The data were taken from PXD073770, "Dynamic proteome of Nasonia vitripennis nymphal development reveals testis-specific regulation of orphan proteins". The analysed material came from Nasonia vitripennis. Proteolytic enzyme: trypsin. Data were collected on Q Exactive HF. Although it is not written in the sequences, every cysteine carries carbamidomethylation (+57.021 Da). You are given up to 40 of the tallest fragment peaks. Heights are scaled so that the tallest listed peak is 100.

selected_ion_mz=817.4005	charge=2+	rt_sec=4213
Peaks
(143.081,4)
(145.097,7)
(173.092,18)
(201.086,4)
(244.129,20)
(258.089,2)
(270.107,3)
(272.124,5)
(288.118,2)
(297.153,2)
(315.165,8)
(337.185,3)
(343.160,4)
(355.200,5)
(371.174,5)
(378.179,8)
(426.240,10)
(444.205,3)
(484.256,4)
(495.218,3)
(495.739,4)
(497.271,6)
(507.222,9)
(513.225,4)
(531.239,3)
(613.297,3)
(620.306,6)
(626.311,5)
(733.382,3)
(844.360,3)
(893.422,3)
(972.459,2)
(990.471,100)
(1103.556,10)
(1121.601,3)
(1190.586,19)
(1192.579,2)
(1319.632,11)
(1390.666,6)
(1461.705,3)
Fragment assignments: 378.179 = y3; 507.222 = y4; 620.306 = y5; 733.382 = y6; 893.422 = y7; 990.471 = y8; 495.739 = y8 2+; 1103.556 = y9; 1190.586 = y10; 1319.632 = y11; 1390.666 = y12; 1461.705 = y13; 173.092 = b2; 244.129 = b3; 315.165 = b4; 444.205 = b5; 531.239 = b6; 972.459 = y8-H2O; 297.153 = b4-H2O; 513.225 = b6-H2O; 626.311 = b7-H2O; 145.097 = a2; 143.081 = int. AA; 201.086 = int. AE; 258.089 = int. PC; 270.107 = int. AES-H2O; 272.124 = int. AAE; 288.118 = int. AES; 343.160 = int. AAAE; 371.174 = int. LPC; 484.256 = int. LPCL; 613.297 = int. PCLLE
Ranked matches:
  TAAAESLPCLLECAK 99%
Monoisotopic mass: 1632.7851 Da
Precursor error: +0.8 ppm
Backbone bonds with an ion: 11 of 14
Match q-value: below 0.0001
Protein: TOG domain-containing protein (100114314, A0A7M7G908)
Residues: 717-731
Organism: Nasonia vitripennis